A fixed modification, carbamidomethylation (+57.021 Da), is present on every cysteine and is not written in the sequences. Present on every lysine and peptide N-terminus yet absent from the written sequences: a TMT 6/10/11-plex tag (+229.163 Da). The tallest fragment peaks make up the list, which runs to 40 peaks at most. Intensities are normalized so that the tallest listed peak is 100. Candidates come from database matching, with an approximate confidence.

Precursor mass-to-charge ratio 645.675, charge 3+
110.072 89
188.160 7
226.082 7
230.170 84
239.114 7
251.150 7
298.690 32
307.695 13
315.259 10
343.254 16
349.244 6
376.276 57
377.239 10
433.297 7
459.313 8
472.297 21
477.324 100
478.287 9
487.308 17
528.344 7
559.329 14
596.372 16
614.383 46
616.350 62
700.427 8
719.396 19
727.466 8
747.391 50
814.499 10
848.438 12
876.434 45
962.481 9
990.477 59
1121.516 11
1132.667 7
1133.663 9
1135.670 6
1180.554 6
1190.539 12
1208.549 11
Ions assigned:
- 376.276: y1
- 477.324: y2
- 614.383: y3
- 307.695: y3^2
- 727.466: y4
- 814.499: y5
- 343.254: b1
- 472.297: b2
- 559.329: b3
- 616.350: b4
- 747.391: b5
- 876.434: b6
- 990.477: b7
- 1121.516: b8
- 1208.549: b9
- 459.313: y2-18
- 596.372: y3-18
- 298.690: y3-18^2
- 1190.539: b9-18
- 315.259: a1
- 719.396: a5
- 848.438: a6
- 962.481: a7
- 1180.554: a9
- 239.114: internal-HT
- 251.150: internal-IH
- 110.072: immonium H
- 230.170: tag ion
Top hit: LESGMQ(+0.98)NMSIHTK
Est. probability: 0.75
Next best: LESGMQN(+0.98)MSIHTK, probability 0.20

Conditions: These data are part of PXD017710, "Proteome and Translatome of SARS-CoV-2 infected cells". This sample is of Homo sapiens origin. Recorded for this sample: run type: fraction series; material: cells; fraction: 7. The peptides result from digestion with trypsin. Measured on Q Exactive HF (HCD).